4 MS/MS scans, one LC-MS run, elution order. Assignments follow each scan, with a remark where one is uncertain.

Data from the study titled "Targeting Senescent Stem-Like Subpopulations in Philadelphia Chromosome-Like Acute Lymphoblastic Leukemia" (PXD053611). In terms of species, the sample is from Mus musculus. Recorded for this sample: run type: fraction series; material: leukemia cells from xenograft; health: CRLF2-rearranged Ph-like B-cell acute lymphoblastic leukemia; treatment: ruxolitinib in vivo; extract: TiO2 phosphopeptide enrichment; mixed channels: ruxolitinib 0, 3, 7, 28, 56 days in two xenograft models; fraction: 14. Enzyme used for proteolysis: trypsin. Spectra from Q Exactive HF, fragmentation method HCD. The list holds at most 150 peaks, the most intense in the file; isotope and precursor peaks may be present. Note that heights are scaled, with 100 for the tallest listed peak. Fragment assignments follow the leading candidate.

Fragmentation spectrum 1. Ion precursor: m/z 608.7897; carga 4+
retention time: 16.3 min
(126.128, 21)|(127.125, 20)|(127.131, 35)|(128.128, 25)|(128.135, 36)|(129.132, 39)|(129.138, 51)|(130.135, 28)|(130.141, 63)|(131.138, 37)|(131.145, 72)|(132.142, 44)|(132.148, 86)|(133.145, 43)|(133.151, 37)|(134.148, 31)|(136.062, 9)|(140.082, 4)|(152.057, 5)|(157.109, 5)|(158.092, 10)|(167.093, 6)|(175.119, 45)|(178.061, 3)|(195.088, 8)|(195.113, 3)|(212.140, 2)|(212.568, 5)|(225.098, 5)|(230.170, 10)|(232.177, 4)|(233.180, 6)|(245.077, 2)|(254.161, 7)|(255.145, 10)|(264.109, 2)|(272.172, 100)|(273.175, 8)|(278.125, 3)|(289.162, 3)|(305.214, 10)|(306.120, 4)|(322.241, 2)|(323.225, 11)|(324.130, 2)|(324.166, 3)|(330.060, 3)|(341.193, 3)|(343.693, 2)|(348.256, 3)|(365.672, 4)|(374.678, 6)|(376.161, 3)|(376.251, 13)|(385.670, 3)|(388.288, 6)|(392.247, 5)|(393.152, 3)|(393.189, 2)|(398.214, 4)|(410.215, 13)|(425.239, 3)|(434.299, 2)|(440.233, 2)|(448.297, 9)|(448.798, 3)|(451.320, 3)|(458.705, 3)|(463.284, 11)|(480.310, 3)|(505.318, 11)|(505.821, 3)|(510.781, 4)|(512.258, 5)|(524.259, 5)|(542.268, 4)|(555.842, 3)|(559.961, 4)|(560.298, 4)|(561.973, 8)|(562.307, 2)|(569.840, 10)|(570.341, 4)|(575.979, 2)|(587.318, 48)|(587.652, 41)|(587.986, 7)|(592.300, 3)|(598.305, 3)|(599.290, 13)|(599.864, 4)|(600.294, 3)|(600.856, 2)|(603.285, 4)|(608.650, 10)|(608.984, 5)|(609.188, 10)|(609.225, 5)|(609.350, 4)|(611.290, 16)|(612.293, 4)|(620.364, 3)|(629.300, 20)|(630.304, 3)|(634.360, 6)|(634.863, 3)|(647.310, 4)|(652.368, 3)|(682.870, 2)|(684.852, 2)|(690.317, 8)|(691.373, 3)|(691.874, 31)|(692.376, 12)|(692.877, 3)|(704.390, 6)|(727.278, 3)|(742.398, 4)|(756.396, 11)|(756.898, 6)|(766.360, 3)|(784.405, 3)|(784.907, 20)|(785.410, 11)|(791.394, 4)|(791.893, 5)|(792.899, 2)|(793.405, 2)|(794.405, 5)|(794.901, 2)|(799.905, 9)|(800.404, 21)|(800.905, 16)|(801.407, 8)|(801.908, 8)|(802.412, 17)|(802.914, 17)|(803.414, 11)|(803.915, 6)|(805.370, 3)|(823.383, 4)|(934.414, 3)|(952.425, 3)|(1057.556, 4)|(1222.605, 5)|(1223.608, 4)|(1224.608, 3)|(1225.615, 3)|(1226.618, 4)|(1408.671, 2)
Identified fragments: 175.119 = y(1), 272.172 = y(2), 727.278 = y(6), 376.251 = b(1), 463.284 = b(2), 448.297 = b(3)^2, 505.318 = b(4)^2, 569.840 = b(5)^2, 634.360 = b(6)^2, 691.874 = b(7)^2, 756.396 = b(8)^2, 784.907 = b(9)^2, 598.305 = b(11)^3, 157.109 = y(1)-H2O, 158.092 = y(1)-NH3, 254.161 = y(2)-H2O, 255.145 = y(2)-NH3, 341.193 = y(3)-H3PO4, 542.268 = y(5)-H3PO4, 629.300 = y(6)-H3PO4, 766.360 = y(7)-H3PO4, 823.383 = y(8)-H3PO4, 952.425 = y(9)-H3PO4, 682.870 = b(7)-H2O^2, 348.256 = a(1), 167.093 = internal-GH-CO, 195.088 = internal-GH, 225.098 = internal-HS, 245.077 = internal-ED, 306.120 = internal-EGH-H2O, 324.130 = internal-EGH, 305.214 = intact tag, 126.128 = reporter, 127.125 = reporter, 127.131 = reporter, 128.128 = reporter, 128.135 = reporter, 129.132 = reporter, 129.138 = reporter, 130.135 = reporter, 130.141 = reporter, 131.138 = reporter, 131.145 = reporter, 132.142 = reporter, 132.148 = reporter, 133.145 = reporter, 133.151 = reporter, 134.148 = reporter, 273.175 = y(2) M+1, 448.798 = b(3)^2 M+1, 505.821 = b(4)^2 M+1, 570.341 = b(5)^2 M+1, 630.304 = y(6)-H3PO4 M+1, 634.863 = b(6)^2 M+1, 692.376 = b(7)^2 M+1, 692.877 = b(7)^2 M+2, 756.898 = b(8)^2 M+1, 785.410 = b(9)^2 M+1
Assignment: [TMTpro]-ASK[TMTpro]NEEDEGHSNSS[Phospho]PR (good, 95%)
Molecular formula: C83[13C]14H157N26[15N]4O40P | Monoisotopic mass: 2431.1262 Da | Protein match: Heterogeneous nuclear ribonucleoprotein D0 (Hnrnpd, Q60668) | Position in protein: 70-85 | Peptide ends: one end was not made by the enzyme | Order not fixed by the main ion series: N12-S14

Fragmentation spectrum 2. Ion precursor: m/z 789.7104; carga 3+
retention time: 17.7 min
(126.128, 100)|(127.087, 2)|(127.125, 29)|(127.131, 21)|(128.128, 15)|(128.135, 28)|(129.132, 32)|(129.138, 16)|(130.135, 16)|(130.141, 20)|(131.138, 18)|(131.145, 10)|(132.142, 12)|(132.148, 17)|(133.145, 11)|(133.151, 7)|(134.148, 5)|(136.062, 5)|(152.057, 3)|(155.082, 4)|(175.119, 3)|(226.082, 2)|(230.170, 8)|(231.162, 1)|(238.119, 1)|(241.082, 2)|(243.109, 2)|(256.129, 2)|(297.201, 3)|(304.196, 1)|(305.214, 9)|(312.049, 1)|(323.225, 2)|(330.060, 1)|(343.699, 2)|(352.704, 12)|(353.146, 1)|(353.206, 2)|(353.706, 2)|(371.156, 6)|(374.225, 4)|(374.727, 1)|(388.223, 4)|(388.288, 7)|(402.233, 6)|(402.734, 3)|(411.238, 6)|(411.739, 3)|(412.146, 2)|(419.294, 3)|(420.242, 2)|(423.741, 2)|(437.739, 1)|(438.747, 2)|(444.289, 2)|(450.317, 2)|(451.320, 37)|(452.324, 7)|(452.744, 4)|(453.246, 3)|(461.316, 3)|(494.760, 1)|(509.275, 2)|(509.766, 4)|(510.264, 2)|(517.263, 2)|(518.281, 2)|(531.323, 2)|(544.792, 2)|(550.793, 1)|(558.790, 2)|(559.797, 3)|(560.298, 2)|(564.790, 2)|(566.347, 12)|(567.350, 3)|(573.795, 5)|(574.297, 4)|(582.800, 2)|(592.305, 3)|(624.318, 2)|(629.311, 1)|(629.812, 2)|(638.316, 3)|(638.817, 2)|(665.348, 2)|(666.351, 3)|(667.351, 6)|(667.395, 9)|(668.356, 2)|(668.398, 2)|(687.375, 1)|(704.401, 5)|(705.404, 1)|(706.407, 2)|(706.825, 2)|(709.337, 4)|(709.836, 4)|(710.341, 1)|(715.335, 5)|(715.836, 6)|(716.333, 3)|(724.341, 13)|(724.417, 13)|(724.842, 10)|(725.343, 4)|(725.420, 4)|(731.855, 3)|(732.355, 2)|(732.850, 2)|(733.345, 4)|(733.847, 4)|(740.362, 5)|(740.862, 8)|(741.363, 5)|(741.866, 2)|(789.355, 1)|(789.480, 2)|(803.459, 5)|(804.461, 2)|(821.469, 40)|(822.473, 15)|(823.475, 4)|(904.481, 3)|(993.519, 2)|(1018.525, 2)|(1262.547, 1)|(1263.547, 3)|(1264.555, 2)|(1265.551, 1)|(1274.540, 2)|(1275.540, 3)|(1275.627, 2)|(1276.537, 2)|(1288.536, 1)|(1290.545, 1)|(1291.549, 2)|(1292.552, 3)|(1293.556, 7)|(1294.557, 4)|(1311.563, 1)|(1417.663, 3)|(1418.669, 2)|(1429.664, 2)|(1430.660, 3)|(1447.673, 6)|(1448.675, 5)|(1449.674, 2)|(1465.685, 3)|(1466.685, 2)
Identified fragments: 451.320 = y(1), 566.347 = y(2), 667.395 = y(3), 724.417 = y(4), 821.469 = y(5), 411.238 = y(5)^2, 993.519 = y(7), 461.316 = b(1), 231.162 = b(1)^2, 706.407 = y(4)-H2O, 803.459 = y(5)-H2O, 402.233 = y(5)-H2O^2, 531.323 = b(2)-NH3, 704.401 = b(4)-H3PO4, 352.704 = b(4)-H3PO4^2, 388.223 = b(5)-H3PO4^2, 904.481 = b(6)-H3PO4, 452.744 = b(6)-H3PO4^2, 1018.525 = b(7)-H3PO4, 509.766 = b(7)-H3PO4^2, 573.795 = b(8)-H3PO4^2, 1275.627 = b(9)-H3PO4, 638.316 = b(9)-H3PO4^2, 1447.673 = b(11)-H3PO4, 724.341 = b(11)-H3PO4^2, 127.087 = internal-PG-CO, 155.082 = internal-PG, 238.119 = internal-PGT-H2O, 243.109 = internal-NQ, 256.129 = internal-PGT, 371.156 = internal-DPGT, 305.214 = intact tag, 126.128 = reporter, 127.125 = reporter, 127.131 = reporter, 128.128 = reporter, 128.135 = reporter, 129.132 = reporter, 129.138 = reporter, 130.135 = reporter, 130.141 = reporter, 131.138 = reporter, 131.145 = reporter, 132.142 = reporter, 132.148 = reporter, 133.145 = reporter, 133.151 = reporter, 134.148 = reporter, 353.206 = b(4)-H3PO4^2 M+1, 402.734 = y(5)-H2O^2 M+1, 411.739 = y(5)^2 M+1, 452.324 = y(1) M+1, 453.246 = b(6)-H3PO4^2 M+1, 510.264 = b(7)-H3PO4^2 M+1, 567.350 = y(2) M+1, 574.297 = b(8)-H3PO4^2 M+1, 638.817 = b(9)-H3PO4^2 M+1, 668.398 = y(3) M+1, 705.404 = b(4)-H3PO4 M+1, 724.842 = b(11)-H3PO4^2 M+1, 725.343 = b(11)-H3PO4^2 M+2, 725.420 = y(4) M+1, 804.461 = y(5)-H2O M+1, 822.473 = y(5) M+1, 823.475 = y(5) M+2, 1448.675 = b(11)-H3PO4 M+1, 1449.674 = b(11)-H3PO4 M+2
Assignment: [TMTpro]-RSSS[Phospho]AENQEGDPGTDK[TMTpro] as its M+1 isotope (fair, 65%); alternatively [TMTpro]-RSS[Phospho]SAENQEGDPGTDK[TMTpro] as its M+1 isotope (speculative, 25%)
The peaks do not settle the modification site.
Protein match: Histone-lysine N-methyltransferase NSD2 (Nsd2, Q8BVE8) | Position in protein: 405-420

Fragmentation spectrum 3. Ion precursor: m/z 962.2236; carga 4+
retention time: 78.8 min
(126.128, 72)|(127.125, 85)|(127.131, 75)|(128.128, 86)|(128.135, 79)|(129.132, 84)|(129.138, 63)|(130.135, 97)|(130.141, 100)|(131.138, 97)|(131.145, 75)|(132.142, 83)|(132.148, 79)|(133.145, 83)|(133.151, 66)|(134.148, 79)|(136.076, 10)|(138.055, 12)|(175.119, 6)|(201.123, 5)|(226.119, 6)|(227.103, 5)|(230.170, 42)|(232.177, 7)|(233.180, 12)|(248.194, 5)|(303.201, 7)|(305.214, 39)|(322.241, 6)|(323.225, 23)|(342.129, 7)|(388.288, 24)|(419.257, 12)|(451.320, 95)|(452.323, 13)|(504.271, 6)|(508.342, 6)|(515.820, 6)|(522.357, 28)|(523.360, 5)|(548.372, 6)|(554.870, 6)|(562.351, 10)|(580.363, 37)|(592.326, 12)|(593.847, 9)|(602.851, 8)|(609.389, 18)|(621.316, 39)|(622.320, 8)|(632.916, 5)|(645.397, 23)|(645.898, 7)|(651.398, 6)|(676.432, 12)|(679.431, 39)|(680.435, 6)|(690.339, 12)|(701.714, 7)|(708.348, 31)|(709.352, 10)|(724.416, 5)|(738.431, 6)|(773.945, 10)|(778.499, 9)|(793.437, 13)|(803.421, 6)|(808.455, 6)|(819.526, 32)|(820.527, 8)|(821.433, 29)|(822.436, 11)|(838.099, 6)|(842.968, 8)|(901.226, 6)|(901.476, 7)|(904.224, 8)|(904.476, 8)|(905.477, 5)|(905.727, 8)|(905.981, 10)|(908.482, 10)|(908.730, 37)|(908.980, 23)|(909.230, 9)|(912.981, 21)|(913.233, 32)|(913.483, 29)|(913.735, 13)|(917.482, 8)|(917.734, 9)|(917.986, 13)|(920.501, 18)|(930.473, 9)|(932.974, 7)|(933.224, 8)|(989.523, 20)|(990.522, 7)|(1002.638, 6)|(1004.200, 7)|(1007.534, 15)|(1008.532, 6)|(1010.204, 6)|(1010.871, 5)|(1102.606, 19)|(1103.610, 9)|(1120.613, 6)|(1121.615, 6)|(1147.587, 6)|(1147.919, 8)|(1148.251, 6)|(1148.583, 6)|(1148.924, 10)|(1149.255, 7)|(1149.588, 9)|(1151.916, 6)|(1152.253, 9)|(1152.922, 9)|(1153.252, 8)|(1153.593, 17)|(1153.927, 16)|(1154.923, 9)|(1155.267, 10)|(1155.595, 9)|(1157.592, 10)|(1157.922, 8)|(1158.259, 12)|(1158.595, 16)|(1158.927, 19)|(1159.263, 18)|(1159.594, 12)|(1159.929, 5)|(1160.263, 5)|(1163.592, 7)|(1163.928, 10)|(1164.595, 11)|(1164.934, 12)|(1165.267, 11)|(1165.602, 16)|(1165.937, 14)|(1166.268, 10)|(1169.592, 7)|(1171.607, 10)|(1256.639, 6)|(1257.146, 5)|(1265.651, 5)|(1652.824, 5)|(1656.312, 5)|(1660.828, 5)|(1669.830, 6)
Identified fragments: 451.320 = y(1), 522.357 = y(2), 609.389 = y(3), 819.526 = y(5), 645.397 = y(9)^2, 773.945 = y(11)^2, 419.257 = b(1), 621.316 = b(3), 708.348 = b(4), 821.433 = b(5), 920.501 = b(6), 1007.534 = b(7), 1120.613 = b(8), 808.455 = y(12)-H3PO4^2, 690.339 = b(4)-H2O, 803.421 = b(5)-H2O, 989.523 = b(7)-H2O, 1102.606 = b(8)-H2O, 930.473 = b(15)-H3PO4^2, 793.437 = a(5), 305.214 = intact tag, 126.128 = reporter, 127.125 = reporter, 127.131 = reporter, 128.128 = reporter, 128.135 = reporter, 129.132 = reporter, 129.138 = reporter, 130.135 = reporter, 130.141 = reporter, 131.138 = reporter, 131.145 = reporter, 132.142 = reporter, 132.148 = reporter, 133.145 = reporter, 133.151 = reporter, 134.148 = reporter, 452.323 = y(1) M+1, 523.360 = y(2) M+1, 622.320 = b(3) M+1, 645.898 = y(9)^2 M+1, 709.352 = b(4) M+1, 820.527 = y(5) M+1, 822.436 = b(5) M+1, 990.522 = b(7)-H2O M+1, 1008.532 = b(7) M+1, 1103.610 = b(8)-H2O M+1, 1121.615 = b(8) M+1
Assignment: [TMTpro]-NSDSIVSLPQSDRSS[Phospho]SSS[Phospho]QESLNRPLSAK[TMTpro] as its M+1 isotope (speculative, 25%); alternatively [TMTpro]-NSDSIVSLPQSDRS[Phospho]SSSS[Phospho]QESLNRPLSAK[TMTpro] as its M+1 isotope (speculative, 25%); alternatively [TMTpro]-NSDSIVSLPQSDRSSSS[Phospho]S[Phospho]QESLNRPLSAK[TMTpro] as its M+1 isotope (speculative, 10%); alternatively [TMTpro]-NSDSIVSLPQS[Phospho]DRSSSSS[Phospho]QESLNRPLSAK[TMTpro] as its M+1 isotope (speculative, 5%)
The peaks do not settle the modification site.

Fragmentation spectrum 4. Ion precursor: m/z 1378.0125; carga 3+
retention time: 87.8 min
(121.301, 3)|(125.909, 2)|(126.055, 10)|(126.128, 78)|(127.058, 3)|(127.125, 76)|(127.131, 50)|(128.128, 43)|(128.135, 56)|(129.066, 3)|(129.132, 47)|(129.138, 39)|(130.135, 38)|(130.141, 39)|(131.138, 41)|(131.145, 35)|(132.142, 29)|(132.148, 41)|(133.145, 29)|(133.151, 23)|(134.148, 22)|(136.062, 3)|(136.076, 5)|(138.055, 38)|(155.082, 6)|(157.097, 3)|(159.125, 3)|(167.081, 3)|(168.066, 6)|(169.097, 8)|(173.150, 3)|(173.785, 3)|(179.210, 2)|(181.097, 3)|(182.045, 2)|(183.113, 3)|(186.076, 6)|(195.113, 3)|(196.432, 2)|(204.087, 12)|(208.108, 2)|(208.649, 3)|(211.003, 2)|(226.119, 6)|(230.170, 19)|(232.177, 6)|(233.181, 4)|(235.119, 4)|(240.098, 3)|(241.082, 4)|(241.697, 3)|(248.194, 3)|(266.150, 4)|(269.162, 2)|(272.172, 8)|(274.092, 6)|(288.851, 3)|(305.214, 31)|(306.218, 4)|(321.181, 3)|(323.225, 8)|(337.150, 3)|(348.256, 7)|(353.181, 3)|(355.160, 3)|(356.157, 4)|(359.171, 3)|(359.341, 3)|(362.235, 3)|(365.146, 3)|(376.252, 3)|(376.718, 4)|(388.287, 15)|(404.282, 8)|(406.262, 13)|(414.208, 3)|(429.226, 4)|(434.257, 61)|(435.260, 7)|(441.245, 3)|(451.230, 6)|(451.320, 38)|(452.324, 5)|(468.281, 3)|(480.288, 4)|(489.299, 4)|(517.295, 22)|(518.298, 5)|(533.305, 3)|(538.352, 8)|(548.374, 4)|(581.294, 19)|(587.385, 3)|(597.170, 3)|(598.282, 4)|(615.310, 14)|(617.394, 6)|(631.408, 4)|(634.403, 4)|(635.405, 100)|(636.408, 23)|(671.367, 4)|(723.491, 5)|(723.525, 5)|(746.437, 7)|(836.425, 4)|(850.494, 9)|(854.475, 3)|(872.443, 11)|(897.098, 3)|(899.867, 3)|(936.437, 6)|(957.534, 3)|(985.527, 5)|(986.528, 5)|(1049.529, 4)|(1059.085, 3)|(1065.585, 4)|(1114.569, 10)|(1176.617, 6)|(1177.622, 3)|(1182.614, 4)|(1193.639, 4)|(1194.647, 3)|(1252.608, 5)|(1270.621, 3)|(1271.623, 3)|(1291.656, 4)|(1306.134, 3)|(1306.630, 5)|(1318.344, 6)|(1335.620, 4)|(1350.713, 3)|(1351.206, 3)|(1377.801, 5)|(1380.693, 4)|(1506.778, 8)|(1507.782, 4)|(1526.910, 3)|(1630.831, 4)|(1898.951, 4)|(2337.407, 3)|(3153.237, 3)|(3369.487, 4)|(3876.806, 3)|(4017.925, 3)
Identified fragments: 451.320 = y(1), 538.352 = y(2), 635.405 = y(3), 850.494 = y(5), 1065.585 = y(7), 1193.639 = y(8), 434.257 = b(1), 581.294 = b(2), 936.437 = b(6), 1049.529 = b(7), 617.394 = y(3)-H2O, 746.437 = y(4)-NH3, 1176.617 = y(8)-NH3, 1291.656 = y(9)-NH3, 517.295 = b(2)-CH4SO, 671.367 = b(4)-CH4SO, 872.443 = b(6)-CH4SO, 985.527 = b(7)-CH4SO, 1114.569 = b(8)-CH4SO, 406.262 = a(1), 356.157 = internal-PGSN, 468.281 = internal-PAVLS, 598.282 = internal-PGSNIE, 305.214 = intact tag, 126.128 = reporter, 127.125 = reporter, 127.131 = reporter, 128.128 = reporter, 128.135 = reporter, 129.132 = reporter, 129.138 = reporter, 130.135 = reporter, 130.141 = reporter, 131.138 = reporter, 131.145 = reporter, 132.142 = reporter, 132.148 = reporter, 133.145 = reporter, 133.151 = reporter, 134.148 = reporter, 306.218 = intact tag M+1, 435.260 = b(1) M+1, 452.324 = y(1) M+1, 518.298 = b(2)-CH4SO M+1, 636.408 = y(3) M+1, 986.528 = b(7)-CH4SO M+1, 1177.622 = y(8)-NH3 M+1, 1194.647 = y(8) M+1
Assignment: [TMTpro]-EM[Oxidation]PGSNIESS[Phospho]PEVEERPAVLSALDQSQSQPSK[TMTpro] as its M+1 isotope (tentative, 40%); alternatively [TMTpro]-EM[Oxidation]PGSNIESSPEVEERPAVLS[Phospho]ALDQSQSQPSK[TMTpro] as its M+1 isotope (speculative, 30%); alternatively [TMTpro]-EM[Oxidation]PGSNIES[Phospho]SPEVEERPAVLSALDQSQSQPSK[TMTpro] as its M+1 isotope (speculative, 20%)
The peaks do not settle the modification site.
Protein match: Serine/arginine repetitive matrix protein 2 (Srrm2, Q8BTI8) | Position in protein: 1221-1252